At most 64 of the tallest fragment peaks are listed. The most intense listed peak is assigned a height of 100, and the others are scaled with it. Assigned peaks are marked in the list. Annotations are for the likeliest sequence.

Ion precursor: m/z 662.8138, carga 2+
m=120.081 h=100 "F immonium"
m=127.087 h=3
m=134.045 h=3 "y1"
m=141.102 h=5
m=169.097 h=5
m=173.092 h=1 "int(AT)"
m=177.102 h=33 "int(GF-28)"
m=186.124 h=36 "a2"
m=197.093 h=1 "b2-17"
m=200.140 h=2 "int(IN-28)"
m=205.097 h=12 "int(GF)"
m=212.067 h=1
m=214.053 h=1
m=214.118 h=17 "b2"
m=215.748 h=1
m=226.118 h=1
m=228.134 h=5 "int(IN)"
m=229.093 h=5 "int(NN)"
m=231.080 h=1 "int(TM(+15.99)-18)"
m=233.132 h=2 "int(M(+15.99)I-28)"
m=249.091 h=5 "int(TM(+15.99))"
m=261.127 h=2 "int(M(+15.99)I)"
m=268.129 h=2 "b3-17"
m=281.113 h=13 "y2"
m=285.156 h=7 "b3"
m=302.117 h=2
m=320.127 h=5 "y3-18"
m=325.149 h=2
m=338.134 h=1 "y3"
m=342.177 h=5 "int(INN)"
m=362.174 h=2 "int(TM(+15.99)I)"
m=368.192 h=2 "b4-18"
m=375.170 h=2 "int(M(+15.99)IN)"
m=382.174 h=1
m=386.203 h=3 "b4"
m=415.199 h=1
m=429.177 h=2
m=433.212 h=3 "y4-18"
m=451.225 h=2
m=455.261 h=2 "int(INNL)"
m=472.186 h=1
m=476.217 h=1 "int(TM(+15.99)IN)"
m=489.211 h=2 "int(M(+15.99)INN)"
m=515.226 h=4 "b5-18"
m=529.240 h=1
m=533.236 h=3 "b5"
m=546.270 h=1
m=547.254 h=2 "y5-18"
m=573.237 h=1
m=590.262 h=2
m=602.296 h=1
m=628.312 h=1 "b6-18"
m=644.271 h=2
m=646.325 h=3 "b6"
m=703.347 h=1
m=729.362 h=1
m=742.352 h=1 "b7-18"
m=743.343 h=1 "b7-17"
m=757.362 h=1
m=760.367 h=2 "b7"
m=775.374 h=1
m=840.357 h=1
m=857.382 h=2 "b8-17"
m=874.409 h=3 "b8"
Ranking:
1) NVATM(+15.99)INNLGFD: 99%
Modified residues: oxidation on M5 | Chemical formula: C56H89N15O20S | Share of listed intensity explained: 87% | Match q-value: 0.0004

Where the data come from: Sample conditions: material: conidial surface peptides (trypsin shaving); medium: potato dextrose agar. Protease for the digest: trypsin. Acquisition was done on Q Exactive HF.